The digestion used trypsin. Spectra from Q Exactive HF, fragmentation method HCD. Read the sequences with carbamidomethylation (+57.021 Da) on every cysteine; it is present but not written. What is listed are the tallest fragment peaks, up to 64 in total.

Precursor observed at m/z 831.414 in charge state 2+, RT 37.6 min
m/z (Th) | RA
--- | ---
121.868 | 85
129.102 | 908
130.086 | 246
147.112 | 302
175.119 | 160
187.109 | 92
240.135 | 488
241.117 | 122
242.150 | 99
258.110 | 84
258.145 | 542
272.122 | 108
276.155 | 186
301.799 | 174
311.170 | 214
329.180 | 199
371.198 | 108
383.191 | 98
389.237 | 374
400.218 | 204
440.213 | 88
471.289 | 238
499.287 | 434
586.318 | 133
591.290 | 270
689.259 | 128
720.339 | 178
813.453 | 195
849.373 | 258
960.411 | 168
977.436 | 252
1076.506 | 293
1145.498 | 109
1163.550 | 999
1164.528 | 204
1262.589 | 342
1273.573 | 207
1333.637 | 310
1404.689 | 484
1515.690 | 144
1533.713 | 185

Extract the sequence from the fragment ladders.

The precursor's neutral mass is 1660.813 Da, given m/z 831.414 and charge 2+.

y ladder from the C-terminus, baseline water + proton = 19.018:
y1 147.112: +128.094 = K
y2 276.155: +129.043 = E
y3 389.237: +113.082 = L/I
y5 591.290: +202.053 = possibly D + S (order not shown)
y6 720.339: +129.049 = E
y7 849.373: +129.034 = E
y8 977.436: +128.063 = Q
y9 1076.506: +99.070 = V
y10 1163.550: +87.044 = S
y12 1333.637: +170.087 = possibly A + V, or G + L/I (order not shown)
y13 1404.689: +71.052 = A
y14 1533.713: +129.024 = E
MH+ exceeds the last y ion by 128.11, corresponding to K

Beginning at a proton (1.007), read the b ions from the N-terminus:
b2 258.145: +257.138 = possibly E + K, or R + T (order not shown)
b3 329.180: +71.035 = A
b4 400.218: +71.038 = A
b5 499.287: +99.069 = V
b6 586.318: +87.031 = S
b8 813.453: +227.135 = possibly A + R, or L/I + N, or Q + V (order not shown)

What the steps support is KEAAVSVQEE<202.053>LEK; they leave the rest open. Mass does not tell L from I, so L stands for either.

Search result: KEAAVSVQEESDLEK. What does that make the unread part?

Gap 202.053 -> SD (202.059)
Whole peptide: calculated 1660.816 Da, measured 1660.813.

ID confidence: 99%
Marked peaks: 1163.550 (y10); 129.102 (y1-H2O); 258.145 (b2); 240.135 (b2-H2O); 1404.689 (y13); 499.287 (b5); 389.237 (y3); 1262.589 (y11); 1333.637 (y12); 147.112 (y1); 1076.506 (y9); 591.290 (y5); 849.373 (y7); 977.436 (y8); 130.086 (y1-NH3); 471.289 (a5); 311.170 (b3-H2O); 1273.573 (b12); 400.218 (b4); 329.180 (b3); 813.453 (b8); 276.155 (y2); 1533.713 (y14); 720.339 (y6); 960.411 (y8-NH3); 1515.690 (b14); 586.318 (b6); 241.117 (b2-NH3); 272.122 (int(EAA)); 242.150 (int(AAV)); 383.191 (b4-NH3); 187.109 (int(VS)); 258.110 (int(QE))